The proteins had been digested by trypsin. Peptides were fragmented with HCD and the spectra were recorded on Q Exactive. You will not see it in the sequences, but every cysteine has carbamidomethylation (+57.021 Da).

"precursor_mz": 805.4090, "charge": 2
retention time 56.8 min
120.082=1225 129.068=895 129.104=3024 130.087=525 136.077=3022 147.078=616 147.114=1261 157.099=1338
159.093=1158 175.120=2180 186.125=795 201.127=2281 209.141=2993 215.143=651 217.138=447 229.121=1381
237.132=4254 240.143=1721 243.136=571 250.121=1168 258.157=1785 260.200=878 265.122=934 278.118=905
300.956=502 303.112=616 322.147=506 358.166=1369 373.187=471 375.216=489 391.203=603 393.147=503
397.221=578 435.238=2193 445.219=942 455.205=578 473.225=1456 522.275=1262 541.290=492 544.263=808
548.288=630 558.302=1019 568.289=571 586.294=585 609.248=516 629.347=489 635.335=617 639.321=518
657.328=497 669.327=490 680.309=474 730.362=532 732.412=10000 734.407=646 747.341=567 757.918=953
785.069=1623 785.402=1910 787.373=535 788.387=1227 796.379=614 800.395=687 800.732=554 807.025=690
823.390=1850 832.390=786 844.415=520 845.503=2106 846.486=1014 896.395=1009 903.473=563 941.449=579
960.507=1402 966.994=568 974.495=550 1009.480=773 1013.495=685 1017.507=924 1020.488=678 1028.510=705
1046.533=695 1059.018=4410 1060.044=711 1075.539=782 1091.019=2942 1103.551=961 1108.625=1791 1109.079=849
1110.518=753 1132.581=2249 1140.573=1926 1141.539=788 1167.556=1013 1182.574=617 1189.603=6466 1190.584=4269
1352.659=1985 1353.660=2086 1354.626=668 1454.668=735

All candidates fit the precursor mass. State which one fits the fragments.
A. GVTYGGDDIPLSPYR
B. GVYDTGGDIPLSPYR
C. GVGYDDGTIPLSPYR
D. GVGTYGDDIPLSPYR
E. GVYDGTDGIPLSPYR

A
Totals of matched b and y ions: 11 for A, 7 for B, 6 for C, 9 for D and 6 for E.

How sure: near certain, 99%
Interpreted peaks: 129.104 -> a2, 136.077 -> imm Y, 157.099 -> b2, 175.120 -> y1, 278.118 -> YGG internal, 393.147 -> YGGD internal, 435.238 -> y3, 522.275 -> y4, 558.302 -> PLSPY internal, 586.294 -> y11-H2O^2, 732.412 -> y6, 796.379 -> parent-H2O^2, 845.503 -> y7, 960.507 -> y8, 1075.539 -> y9, 1132.581 -> y10, 1189.603 -> y11, 1352.659 -> y12, 1353.660 -> y12 M+1